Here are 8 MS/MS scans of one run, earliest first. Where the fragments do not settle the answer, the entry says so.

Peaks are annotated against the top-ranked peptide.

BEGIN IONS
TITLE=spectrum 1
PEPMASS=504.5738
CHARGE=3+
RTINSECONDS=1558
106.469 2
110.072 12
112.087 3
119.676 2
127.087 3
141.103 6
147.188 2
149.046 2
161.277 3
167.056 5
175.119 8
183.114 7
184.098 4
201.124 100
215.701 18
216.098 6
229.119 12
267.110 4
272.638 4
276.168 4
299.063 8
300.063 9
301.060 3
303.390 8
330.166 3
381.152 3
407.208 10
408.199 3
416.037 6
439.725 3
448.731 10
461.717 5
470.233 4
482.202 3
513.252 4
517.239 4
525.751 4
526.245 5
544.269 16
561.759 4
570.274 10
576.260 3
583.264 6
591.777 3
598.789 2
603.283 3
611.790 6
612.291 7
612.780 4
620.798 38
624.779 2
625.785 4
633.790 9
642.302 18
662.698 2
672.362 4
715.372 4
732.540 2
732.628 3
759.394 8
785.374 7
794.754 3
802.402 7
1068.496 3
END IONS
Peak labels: 175.119 (y1); 276.168 (y2); 407.208 (y3); 544.269 (y4); 272.638 (y4^2); 715.372 (y5); 802.402 (y6); 470.233 (y7^2); 1068.496 (y8); 591.777 (y9^2); 642.302 (y10^2); 229.119 (b2); 330.166 (b3); 785.374 (y6-NH3); 461.717 (y7-NH3^2); 525.751 (y8-H2O^2); 526.245 (y8-NH3^2); 583.264 (y9-NH3^2); 633.790 (y10-NH3^2); 201.124 (a2); 216.098 (internal TN); 267.110 (internal EH); 381.152 (internal NEH); 482.202 (internal TNEH); 110.072 (imm. H); 112.087 (imm. R-NH3)
First choice: DLTNEHSK[Carbamyl]HMTR
Confidence: 0.80
Runners-up: another sequence or form (0.20)

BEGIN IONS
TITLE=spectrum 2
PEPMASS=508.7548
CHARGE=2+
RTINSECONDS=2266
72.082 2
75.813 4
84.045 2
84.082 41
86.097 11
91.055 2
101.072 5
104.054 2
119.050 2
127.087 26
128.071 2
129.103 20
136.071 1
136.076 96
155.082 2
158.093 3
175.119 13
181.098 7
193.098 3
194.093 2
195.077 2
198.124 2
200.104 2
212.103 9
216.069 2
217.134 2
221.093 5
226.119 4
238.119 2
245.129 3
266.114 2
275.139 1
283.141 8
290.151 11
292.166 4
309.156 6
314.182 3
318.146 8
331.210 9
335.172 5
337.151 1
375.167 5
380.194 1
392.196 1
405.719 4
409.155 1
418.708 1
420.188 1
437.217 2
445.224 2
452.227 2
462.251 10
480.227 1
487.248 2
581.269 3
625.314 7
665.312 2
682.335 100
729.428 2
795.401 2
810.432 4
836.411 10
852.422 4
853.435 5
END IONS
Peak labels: 175.119 (y1); 331.210 (y3); 462.251 (y4); 625.314 (y5); 682.335 (y6); 853.435 (y7); 335.172 (b2); 392.196 (b3); 158.093 (y1-NH3); 314.182 (y3-NH3); 445.224 (y4-NH3); 665.312 (y6-NH3); 836.411 (y7-NH3); 418.708 (y7-NH3^2); 318.146 (b2-NH3); 375.167 (b3-NH3); 193.098 (internal GY-CO); 221.093 (internal GY); 409.155 (internal GYMG); 72.082 (imm. V); 104.054 (imm. M); 136.076 (imm. Y)
First choice: YK[Carbamyl]GYMGVR
Confidence: 0.80
Runners-up: [Carbamyl]-YKGYMGVR (0.10)
Too few site-determining ions to place the modification firmly.

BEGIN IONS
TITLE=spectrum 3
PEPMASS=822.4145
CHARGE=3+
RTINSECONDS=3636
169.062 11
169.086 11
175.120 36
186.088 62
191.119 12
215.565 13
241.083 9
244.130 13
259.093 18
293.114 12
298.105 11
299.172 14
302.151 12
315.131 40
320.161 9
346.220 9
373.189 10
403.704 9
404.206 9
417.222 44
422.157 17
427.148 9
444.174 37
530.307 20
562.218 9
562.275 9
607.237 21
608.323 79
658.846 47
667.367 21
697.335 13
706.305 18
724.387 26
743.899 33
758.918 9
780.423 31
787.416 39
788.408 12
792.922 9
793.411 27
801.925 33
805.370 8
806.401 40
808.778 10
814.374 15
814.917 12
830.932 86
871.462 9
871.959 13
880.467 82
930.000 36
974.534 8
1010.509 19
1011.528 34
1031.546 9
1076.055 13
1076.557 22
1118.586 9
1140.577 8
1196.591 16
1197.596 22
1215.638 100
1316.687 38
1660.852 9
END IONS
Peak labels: 175.120 (y1); 417.222 (y4); 530.307 (y5); 724.387 (y6); 974.534 (y8); 1031.546 (y9); 1118.586 (y10); 1215.638 (y11); 608.323 (y11^2); 1316.687 (y12); 658.846 (y12^2); 743.899 (y14^2); 787.416 (y15^2); 1660.852 (y16); 830.932 (y16^2); 880.467 (y17^2); 930.000 (y18^2); 1011.528 (y19^2); 1076.055 (y20^2); 1140.577 (y21^2); 186.088 (b2); 315.131 (b3); 444.174 (b4); 607.237 (b5); 706.305 (b6); 805.370 (b7); 871.462 (y17-H2O^2); 871.959 (y17-NH3^2); 169.062 (b2-NH3); 298.105 (b3-NH3); 427.148 (b4-NH3); 241.083 (internal EE-H2O); 259.093 (internal EE); 293.114 (internal EY); 422.157 (internal EEY); 1076.557 (y20^2 iso1)
First choice: NAEEYVVSSGITPSGHIH[Carbamidomethyl]IGNAR
Confidence: 0.40
Runners-up: NAEEYVVSSGITPSGH[Carbamidomethyl]IHIGNAR (0.35); another sequence or form (0.25)
Too few site-determining ions to place the modification firmly.

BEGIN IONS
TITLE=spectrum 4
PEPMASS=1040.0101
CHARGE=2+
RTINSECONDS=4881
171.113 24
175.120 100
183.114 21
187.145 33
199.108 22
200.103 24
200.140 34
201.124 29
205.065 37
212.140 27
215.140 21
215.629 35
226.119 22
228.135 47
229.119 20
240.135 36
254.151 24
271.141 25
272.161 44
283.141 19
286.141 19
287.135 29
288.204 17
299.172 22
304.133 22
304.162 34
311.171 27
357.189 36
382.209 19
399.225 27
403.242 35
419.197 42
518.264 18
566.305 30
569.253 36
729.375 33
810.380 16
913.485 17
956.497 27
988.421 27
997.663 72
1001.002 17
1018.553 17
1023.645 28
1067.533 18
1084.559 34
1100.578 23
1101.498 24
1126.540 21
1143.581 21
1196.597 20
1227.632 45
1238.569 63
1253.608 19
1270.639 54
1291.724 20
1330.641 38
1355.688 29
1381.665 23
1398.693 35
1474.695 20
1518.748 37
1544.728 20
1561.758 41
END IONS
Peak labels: 175.120 (y1); 403.242 (y3); 566.305 (y4); 729.375 (y5); 956.497 (y7); 1084.559 (y8); 1270.639 (y9); 1398.693 (y10); 1561.758 (y11); 215.140 (b2); 272.161 (b3); 419.197 (b4); 518.264 (b5); 1067.533 (y8-NH3); 1253.608 (y9-NH3); 1381.665 (y10-NH3); 1544.728 (y11-NH3); 254.151 (b3-H2O); 187.145 (a2); 304.133 (internal GM[Oxidation]V)
First choice: TLGM[Oxidation]VYQWQNLYYGK[Carbamyl]R
Confidence: 0.90
Formula: C95H139N25O26S
Precursor error: +0.6 ppm
Bond coverage: 12 of 15
Order not fixed by the main ion series: T1-L2, N10-L11, G14-K15

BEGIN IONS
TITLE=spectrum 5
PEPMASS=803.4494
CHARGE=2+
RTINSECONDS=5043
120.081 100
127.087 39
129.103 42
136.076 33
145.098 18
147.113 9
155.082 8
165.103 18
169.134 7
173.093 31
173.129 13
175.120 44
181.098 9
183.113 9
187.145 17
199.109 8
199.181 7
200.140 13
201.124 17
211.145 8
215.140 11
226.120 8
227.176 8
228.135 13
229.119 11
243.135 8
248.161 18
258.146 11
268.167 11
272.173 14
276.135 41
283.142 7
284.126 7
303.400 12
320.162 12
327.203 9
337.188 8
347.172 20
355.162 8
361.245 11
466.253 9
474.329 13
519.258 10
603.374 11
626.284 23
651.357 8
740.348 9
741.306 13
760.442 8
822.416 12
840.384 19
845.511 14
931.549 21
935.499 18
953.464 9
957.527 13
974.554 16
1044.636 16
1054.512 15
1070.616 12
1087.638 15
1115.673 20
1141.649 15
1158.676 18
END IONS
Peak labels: 147.113 (y1); 248.161 (y2); 361.245 (y3); 474.329 (y4); 603.374 (y5); 845.511 (y7); 974.554 (y8); 1087.638 (y9); 1158.676 (y10); 173.093 (b2); 320.162 (b3); 519.258 (b5); 129.103 (y1-H2O); 957.527 (y8-NH3); 1070.616 (y9-NH3); 1141.649 (y10-NH3); 155.082 (b2-H2O); 145.098 (a2); 347.172 (internal AFQ); 120.081 (imm. F)
First choice: TAFQALEAK[Carbamyl]ELLTK
Confidence: 0.90
Formula: C72H120N18O23
Precursor error: +4.3 ppm
Bond coverage: 11 of 13
Order not fixed by the main ion series: T1-A2, A8-K9

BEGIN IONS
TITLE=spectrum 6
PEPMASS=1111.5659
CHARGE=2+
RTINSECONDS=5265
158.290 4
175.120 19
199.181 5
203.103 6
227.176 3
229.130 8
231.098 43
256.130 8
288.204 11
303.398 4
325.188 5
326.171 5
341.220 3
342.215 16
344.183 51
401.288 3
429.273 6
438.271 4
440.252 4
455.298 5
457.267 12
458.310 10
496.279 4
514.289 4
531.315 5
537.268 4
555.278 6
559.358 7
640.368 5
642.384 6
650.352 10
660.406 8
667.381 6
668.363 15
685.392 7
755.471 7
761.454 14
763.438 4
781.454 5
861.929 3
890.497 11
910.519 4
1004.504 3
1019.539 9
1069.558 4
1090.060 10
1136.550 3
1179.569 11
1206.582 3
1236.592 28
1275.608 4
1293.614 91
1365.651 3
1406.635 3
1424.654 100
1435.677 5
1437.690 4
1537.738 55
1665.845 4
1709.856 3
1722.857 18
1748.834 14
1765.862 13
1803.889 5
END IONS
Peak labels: 175.120 (y1); 288.204 (y2); 401.288 (y3); 458.310 (y4); 559.358 (y5); 660.406 (y6); 761.454 (y7); 890.497 (y8); 1019.539 (y9); 1179.569 (y10); 1236.592 (y11); 1293.614 (y12); 1424.654 (y13); 1537.738 (y14); 1765.862 (y16); 231.098 (b2); 344.183 (b3); 457.267 (b4); 514.289 (b5); 685.392 (b6); 1275.608 (y12-H2O); 1406.635 (y13-H2O); 1748.834 (y16-NH3); 326.171 (b3-H2O); 496.279 (b5-H2O); 667.381 (b6-H2O); 668.363 (b6-NH3); 781.454 (b7-NH3); 203.103 (a2); 429.273 (a4); 199.181 (internal LI-CO); 227.176 (internal LI); 229.130 (internal GK[Carbamyl]); 342.215 (internal IGK[Carbamyl]); 455.298 (internal LIGK[Carbamyl])
First choice: TELIGK[Carbamyl]IMGGC[Carbamidomethyl]EETTTGIIR
Confidence: 0.90
Formula: C92H160N26O33S2
Precursor error: +4.0 ppm
Bond coverage: 18 of 19
Order not fixed by the main ion series: T1-E2

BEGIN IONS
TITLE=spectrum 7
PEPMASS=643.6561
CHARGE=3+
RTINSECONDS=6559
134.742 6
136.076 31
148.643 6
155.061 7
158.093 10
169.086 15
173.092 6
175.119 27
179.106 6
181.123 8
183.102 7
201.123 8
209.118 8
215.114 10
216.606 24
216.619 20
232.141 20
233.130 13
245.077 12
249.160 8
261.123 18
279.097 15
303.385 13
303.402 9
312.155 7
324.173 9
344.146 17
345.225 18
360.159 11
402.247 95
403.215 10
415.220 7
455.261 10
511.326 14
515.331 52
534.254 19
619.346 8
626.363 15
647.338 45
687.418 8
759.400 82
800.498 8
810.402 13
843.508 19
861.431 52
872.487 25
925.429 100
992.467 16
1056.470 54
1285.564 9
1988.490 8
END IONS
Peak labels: 175.119 (y1); 232.141 (y2); 345.225 (y3); 402.247 (y4); 515.331 (y5); 759.400 (y7); 872.487 (y8); 403.215 (b3); 534.254 (b4); 647.338 (b5); 324.173 (b5^2); 810.402 (b6); 925.429 (b7); 1056.470 (b8); 158.093 (y1-NH3); 215.114 (y2-NH3); 626.363 (y6-H2O); 861.431 (b7-CH4SO); 992.467 (b8-CH4SO); 619.346 (a5); 245.077 (internal DE); 279.097 (internal YD); 360.159 (internal DML); 136.076 (imm. Y)
First choice: RVM[Oxidation]MLYDMLDELGIGR picked at isotope +1
Confidence: 0.90
Runners-up: RVMM[Oxidation]LYDMLDELGIGR picked at isotope +1 (0.10)
Too few site-determining ions to place the modification firmly.
Formula: C82H138N22O25S3
Bond coverage: 12 of 15
Order not fixed by the main ion series: R1-M3, D10-E11

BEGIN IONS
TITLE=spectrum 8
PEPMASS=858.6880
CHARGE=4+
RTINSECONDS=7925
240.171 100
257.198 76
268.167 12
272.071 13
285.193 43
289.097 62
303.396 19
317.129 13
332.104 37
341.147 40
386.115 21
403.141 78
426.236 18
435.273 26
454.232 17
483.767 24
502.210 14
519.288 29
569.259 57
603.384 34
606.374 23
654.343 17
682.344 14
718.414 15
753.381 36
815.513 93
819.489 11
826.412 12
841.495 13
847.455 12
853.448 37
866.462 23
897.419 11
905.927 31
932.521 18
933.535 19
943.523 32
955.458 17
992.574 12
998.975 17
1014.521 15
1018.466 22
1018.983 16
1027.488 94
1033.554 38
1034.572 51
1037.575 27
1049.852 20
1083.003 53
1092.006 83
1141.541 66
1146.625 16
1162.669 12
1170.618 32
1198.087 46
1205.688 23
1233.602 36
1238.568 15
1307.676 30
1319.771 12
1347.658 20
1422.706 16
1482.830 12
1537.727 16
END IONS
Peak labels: 603.384 (y5); 718.414 (y6); 847.455 (y7); 1033.554 (y9); 1170.618 (y10); 1307.676 (y11); 654.343 (y11^2); 1422.706 (y12); 1537.727 (y13); 905.927 (y15^2); 955.458 (y16^2); 998.975 (y17^2); 1027.488 (y18^2); 1092.006 (y19^2); 1141.541 (y20^2); 1198.087 (y21^2); 1233.602 (y22^2); 1347.658 (y24^2); 1049.852 (y28^3); 285.193 (b2); 853.448 (b7); 483.767 (b8^2); 1037.575 (b9); 519.288 (b9^2); 897.419 (y15-NH3^2); 1018.983 (y18-NH3^2); 1083.003 (y19-H2O^2); 268.167 (b2-NH3); 257.198 (a2); 341.147 (internal PEN); 454.232 (internal IPEN); 569.259 (internal PENID); 682.344 (internal PENIDI)
First choice: K[Carbamyl]IPENIDIALVEGSVC[Carbamidomethyl]LDDHHSVEDILTTR
Confidence: 0.85
Runners-up: another sequence or form (0.15)
Formula: C146H239N41O52S
Precursor error: +5.5 ppm
Bond coverage: 19 of 29
Order not fixed by the main ion series: K1-I2, P3-I6, C16-L17, S22-V23, I26-R30

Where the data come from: The origin of the sample is Methanococcus maripaludis. The study asks which genes and proteins of the methanogenic archaeon Methanococcus maripaludis respond to selenium supply. Five replicate cultures grown with selenite (culture 0) were serially passaged eight times in selenium-free medium (cultures 1 to 8), and the proteome and transcriptome of selenium-adequate and selenium-depleted cells were compared. Selenium sources and putative transporter mutants were further tested with a reporter strain. Experimental condition: strain: JJ (DSM 2067); genome: CP026606; material: cells; medium: McSe medium. Proteolytic enzyme: trypsin. Acquisition: HCD on Q Exactive.